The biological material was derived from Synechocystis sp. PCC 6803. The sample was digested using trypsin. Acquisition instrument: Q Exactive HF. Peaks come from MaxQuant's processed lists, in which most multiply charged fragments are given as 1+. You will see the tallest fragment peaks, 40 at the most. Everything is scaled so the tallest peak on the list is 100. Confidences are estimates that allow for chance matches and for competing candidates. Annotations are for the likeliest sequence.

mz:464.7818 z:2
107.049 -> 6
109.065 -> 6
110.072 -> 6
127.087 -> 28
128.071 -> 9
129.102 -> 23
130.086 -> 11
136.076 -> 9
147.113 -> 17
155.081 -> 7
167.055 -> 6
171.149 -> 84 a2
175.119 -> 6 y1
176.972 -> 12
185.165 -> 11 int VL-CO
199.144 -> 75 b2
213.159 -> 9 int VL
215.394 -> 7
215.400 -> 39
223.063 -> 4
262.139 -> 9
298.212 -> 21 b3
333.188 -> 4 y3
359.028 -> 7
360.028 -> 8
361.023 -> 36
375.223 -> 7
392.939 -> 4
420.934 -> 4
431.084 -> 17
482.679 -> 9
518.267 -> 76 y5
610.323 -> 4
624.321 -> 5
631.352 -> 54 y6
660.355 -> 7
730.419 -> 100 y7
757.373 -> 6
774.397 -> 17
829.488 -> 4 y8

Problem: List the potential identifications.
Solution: VVVLGQTGR
Conf.: 99%
Also possible: none

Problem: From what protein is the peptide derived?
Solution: Ferredoxin-dependent glutamate synthase 1 (gltB, P55037), residues 1423 to 1431.